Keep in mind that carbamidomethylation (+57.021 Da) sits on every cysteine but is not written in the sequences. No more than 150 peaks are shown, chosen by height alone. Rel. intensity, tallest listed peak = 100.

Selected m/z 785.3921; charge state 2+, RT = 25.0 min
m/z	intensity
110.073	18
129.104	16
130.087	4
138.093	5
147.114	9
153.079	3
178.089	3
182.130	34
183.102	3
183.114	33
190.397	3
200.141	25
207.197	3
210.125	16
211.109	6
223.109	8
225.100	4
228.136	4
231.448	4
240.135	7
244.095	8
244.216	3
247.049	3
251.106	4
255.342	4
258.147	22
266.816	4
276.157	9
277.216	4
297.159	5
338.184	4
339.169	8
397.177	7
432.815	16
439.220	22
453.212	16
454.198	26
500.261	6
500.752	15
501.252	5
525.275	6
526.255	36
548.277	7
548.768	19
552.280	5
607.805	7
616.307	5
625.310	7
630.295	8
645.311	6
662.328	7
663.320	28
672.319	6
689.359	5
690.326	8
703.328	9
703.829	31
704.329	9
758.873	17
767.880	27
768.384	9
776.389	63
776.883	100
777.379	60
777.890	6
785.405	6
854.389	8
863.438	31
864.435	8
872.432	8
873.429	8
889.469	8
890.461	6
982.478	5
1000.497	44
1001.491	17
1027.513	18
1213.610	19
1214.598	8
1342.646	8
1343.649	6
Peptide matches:
1. QVEGGVHSLHSYEK	99%
Chemical formula: C68H104N20O23 | Mass error: +7.2 ppm | From protein: Inosine-5'-monophosphate dehydrogenase 2 (IMPDH2, P12268) | Residues: 498-511 | Observed mass: 1568.770 Da | Order not fixed by the main ion series: Q1-V2, G4-V6
Marked peaks: 147.114 y1; 276.157 y2; 439.220 y3; 526.255 y4; 663.320 y5; 776.389 y6; 863.438 y7; 1000.497 y8; 500.752 y8^2; 1213.610 y11; 1342.646 y12; 228.136 b2; 129.104 y1-H2O; 130.087 y1-NH3; 258.147 y2-H2O; 645.311 y5-H2O; 982.478 y8-H2O; 210.125 b2-H2O; 211.109 b2-NH3; 339.169 b3-H2O; 397.177 b4-NH3; 453.212 b5-H2O; 454.198 b5-NH3; 552.280 b6-H2O; 690.326 b7-NH3; 889.469 b9-H2O; 1027.513 b10-NH3; 703.328 b13-H2O^2; 703.829 b13-NH3^2; 200.141 a2; 776.883 prec-NH3^2; 223.109 internal SY-CO; 225.100 internal HS; 244.095 internal EGG; 251.106 internal SY; 338.184 internal HSL; 501.252 internal LHSY; 110.073 immonium H; 704.329 b13-NH3^2+i; 777.379 prec-NH3^2+i; 864.435 y7+i; 1343.649 y12+i

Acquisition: Sampled organism(s): Homo sapiens. Fragmentation = HCD.